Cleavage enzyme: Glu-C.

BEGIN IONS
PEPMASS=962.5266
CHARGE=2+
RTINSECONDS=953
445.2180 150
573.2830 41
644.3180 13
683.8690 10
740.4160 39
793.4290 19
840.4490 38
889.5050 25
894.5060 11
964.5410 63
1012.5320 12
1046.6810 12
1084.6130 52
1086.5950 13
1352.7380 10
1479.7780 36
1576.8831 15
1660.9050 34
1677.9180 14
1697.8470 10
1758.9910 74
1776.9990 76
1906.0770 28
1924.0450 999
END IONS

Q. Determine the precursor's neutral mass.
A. A neutral mass of 1923.039 Da follows from (m/z − 1.00728) × 2.

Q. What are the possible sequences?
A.
- ILIGSDGQKTAPVAQPTVE, probability 99%

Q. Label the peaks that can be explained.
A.
573.28 → y(5)
644.32 → y(6) +A
840.45 → y(8) +PV
1012.53 → y(10) +TA
1697.85 → y(17)
1084.61 → b(11)
740.42 → b(15) 2+
1576.88 → b(16) +P
1677.92 → b(17) +T
1777.00 → b(18) +V
894.51 → b(9)-H2O
1660.91 → b(17)-NH3
1758.99 → b(18)-H2O
1924.05 → parent

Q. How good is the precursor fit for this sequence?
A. The deviation from the calculated m/z of 962.5229 is +3.8 ppm.